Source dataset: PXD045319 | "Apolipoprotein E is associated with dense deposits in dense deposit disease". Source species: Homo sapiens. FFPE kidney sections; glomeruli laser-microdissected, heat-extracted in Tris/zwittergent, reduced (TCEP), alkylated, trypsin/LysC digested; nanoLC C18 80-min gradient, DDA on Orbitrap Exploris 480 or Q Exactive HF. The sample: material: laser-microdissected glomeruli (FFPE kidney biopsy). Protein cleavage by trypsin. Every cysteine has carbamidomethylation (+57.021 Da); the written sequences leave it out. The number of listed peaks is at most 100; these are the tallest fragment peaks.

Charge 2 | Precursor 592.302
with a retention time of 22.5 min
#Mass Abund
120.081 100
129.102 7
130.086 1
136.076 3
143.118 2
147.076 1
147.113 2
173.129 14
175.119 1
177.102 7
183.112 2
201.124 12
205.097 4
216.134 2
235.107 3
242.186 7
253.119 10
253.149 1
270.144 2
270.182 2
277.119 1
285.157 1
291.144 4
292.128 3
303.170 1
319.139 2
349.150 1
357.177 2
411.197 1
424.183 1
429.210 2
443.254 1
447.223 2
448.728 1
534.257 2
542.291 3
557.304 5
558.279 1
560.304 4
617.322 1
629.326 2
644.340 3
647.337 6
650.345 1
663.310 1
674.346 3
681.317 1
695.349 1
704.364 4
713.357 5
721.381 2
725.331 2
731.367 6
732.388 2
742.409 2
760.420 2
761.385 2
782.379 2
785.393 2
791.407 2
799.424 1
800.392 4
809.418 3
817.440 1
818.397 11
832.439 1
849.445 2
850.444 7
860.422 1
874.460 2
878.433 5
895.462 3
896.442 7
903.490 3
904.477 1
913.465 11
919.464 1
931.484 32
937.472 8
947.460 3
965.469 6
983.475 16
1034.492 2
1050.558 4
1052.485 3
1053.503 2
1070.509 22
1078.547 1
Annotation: {"253.119": "y2+", "424.183": "y5+", "681.317": "y8+", "809.418": "y9+", "896.442": "y10+", "448.728": "y10++", "983.475": "y11+", "1070.509": "y12+", "201.124": "b2+", "560.304": "b6+", "647.337": "b7+", "760.420": "b8+", "817.440": "b9+", "874.460": "b10+", "931.484": "b11+", "1078.547": "b12+", "235.107": "y2-H2O+", "292.128": "y3-H2O+", "349.150": "y4-H2O+", "663.310": "y8-H2O+", "791.407": "y9-H2O+", "878.433": "y10-H2O+", "965.469": "y11-H2O+", "183.112": "b2-H2O+", "270.144": "b3-H2O+", "357.177": "b4-H2O+", "542.291": "b6-H2O+", "629.326": "b7-H2O+", "742.409": "b8-H2O+", "799.424": "b9-H2O+", "913.465": "b11-H2O+", "173.129": "a2+", "903.490": "a11+", "1050.558": "a12+", "177.102": "int(GF-CO)", "205.097": "int(GF)", "216.134": "int(SK)", "285.157": "int(LGGG)", "319.139": "int(GGGF)", "120.081": "imm F"}
Peptide call: ISSSKGSLGGGFS [firm]
Formula: C50H82N14O19
Calculated mass: 1182.5881 Da
Explained intensity: 70%
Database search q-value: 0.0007
From protein: Keratin, type I cytoskeletal 10 (KRT10, P13645)
Location: 36-48
Taxon: Homo sapiens
Specificity: one end was not made by the enzyme
Residues the ladder does not order: none